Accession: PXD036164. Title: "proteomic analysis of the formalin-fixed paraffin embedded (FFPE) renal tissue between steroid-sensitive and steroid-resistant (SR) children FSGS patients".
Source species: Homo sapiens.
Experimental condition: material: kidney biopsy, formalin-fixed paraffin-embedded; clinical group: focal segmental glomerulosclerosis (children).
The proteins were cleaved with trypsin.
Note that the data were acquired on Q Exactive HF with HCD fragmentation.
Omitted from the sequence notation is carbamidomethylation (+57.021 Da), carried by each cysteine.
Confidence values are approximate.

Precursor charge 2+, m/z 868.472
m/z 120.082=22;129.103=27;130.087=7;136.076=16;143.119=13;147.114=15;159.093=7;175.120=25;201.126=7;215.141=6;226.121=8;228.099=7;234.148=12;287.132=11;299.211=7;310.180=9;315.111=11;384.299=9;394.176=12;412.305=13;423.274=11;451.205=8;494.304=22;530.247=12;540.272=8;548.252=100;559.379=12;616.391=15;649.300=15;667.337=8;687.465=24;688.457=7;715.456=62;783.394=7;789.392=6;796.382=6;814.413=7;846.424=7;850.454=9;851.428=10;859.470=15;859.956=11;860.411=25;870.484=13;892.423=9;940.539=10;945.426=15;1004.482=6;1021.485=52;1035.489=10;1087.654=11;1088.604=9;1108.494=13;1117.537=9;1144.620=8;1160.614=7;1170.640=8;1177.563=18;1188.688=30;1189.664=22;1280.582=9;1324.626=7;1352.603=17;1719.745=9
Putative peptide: K[+14.0157]GVLFGVPGAFTPGCSK
Confidence: 90%
Modified residues: methylation on K1 | Elemental formula: C80H126N20O21S | Monoisotopic mass: 1734.9127 Da | Organism: Homo sapiens | Neutral mass: 1734.929 Da | Order not fixed by the main ion series: K1-V3, P8-A10
Annotated peaks:
548.252: y5
715.456: b7
1021.485: y10
1188.688: b12
129.103: y1-H2O
687.465: a7
120.082: Imm-F
1177.563: y12
649.300: y6
616.391: b6
147.114: y1
859.470: precursor-H2O(2+)
234.148: y2
394.176: y3
530.247: y5-H2O
1087.654: b11
859.956: precursor-NH3(2+)
226.121: int PGA
451.205: y4
299.211: b3
130.087: y1-NH3
1324.626: y13
796.382: y7